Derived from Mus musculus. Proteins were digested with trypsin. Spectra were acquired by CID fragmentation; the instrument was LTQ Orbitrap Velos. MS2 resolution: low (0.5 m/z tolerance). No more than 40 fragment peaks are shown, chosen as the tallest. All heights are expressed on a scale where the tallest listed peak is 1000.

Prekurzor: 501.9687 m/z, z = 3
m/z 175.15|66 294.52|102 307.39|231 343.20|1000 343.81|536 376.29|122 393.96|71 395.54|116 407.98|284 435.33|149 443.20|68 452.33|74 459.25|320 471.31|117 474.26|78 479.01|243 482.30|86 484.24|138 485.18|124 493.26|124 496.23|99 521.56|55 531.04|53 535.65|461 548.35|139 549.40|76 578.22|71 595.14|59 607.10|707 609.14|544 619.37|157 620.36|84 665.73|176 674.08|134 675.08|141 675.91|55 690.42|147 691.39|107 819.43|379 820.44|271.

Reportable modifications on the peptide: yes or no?
Modified: yes (a TMT 6/10/11-plex tag on the N-terminus).

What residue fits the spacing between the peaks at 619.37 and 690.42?
They sit 71.05 apart, and that matches alanine (A) (residue mass 71.04).

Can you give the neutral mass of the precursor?
1502.884 Da; that is (m/z − 1.00728) times 3.

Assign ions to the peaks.
175.15 y1; 435.33 y3; 548.35 y4; 619.37 y5; 690.42 y6; 819.43 y7; 343.20 b4++; 407.98 b5++; 443.20 b6++; 479.01 b7++; 535.65 b8++; 609.14 b9++; 665.73 b10++; 482.30 b2-NH3; 471.31 a2; 496.23 prec-H2O+++; 620.36 y5 isotope

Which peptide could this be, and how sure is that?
{"[TMT6plex]-RLADEAALFLR": "99%"}